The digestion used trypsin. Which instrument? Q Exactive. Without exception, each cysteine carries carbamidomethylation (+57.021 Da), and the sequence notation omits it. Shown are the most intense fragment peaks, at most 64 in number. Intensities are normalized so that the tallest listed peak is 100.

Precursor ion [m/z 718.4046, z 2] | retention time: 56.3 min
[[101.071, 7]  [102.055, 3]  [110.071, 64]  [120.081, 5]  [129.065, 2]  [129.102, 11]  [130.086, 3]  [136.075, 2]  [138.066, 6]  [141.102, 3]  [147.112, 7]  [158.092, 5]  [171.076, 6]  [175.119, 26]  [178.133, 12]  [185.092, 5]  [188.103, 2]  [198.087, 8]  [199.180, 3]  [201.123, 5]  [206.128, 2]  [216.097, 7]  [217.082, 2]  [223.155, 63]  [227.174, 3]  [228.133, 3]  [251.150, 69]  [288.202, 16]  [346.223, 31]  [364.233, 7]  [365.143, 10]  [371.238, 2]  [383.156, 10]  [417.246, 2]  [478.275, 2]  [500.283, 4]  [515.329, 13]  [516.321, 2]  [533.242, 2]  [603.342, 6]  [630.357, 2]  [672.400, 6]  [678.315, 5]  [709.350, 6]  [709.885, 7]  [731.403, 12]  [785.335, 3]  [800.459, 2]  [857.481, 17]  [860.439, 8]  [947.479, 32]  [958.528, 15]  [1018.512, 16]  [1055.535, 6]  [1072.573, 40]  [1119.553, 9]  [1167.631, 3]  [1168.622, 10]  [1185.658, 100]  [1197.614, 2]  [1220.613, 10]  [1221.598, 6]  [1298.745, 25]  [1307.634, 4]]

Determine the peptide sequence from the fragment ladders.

The precursor ion at m/z 718.4046 carries charge 2+, so its neutral mass is 1434.795 Da.

Series: y; read from: C-terminus; start: water plus a proton (19.018):
y1 175.119: +156.101 = R
y3 417.246: +242.127 = a gap that may be E + L/I, or K + N (this step gives no order)
y? 672.400: +255.154 = a gap that may be R + V (this step gives no order)
y? 800.459: +128.059 = Q
y? 857.481: +57.022 = G
y? 958.528: +101.047 = T
y? 1072.573: +114.045 = N
y? 1185.658: +113.085 = L/I
y? 1298.745: +113.087 = L/I
What is left from the last y ion to MH+: 137.06 = H

The b series goes from the N-terminus, and its starting value is a proton (1.007):
b2 251.150: +250.143 = a gap that may be H + L/I (this step gives no order)
b3 364.233: +113.083 = L/I
b4 478.275: +114.042 = N

What the steps support is HLLNTGQ<gap 255.154><gap 242.127>R; they leave the rest open. Mass does not tell L from I, so L stands for either.

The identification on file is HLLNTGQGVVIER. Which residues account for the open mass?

255.154 = GVV (calculated 255.158)
242.127 = IE (calculated 242.127)
Whole peptide: calculated 1434.794 Da, measured 1434.795.

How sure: 98%
Fragment annotation: y1 = 175.119; y3 = 417.246; y6 = 672.400; y7 = 800.459; y8 = 857.481; y9 = 958.528; y10 = 1072.573; y11 = 1185.658; y12 = 1298.745; b2 = 251.150; b3 = 364.233; b4 = 478.275; y1-NH3 = 158.092; y10-NH3 = 1055.535; y11-NH3 = 1168.622; b3-H2O = 346.223; a2 = 223.155; p-NH3++ = 709.885; internal NT-CO = 188.103; internal NT-H2O = 198.087; internal LL-CO = 199.180; internal NT = 216.097; internal LL = 227.174; internal LN = 228.133; Imm-Q = 101.071; Imm-E = 102.055; Imm-H = 110.071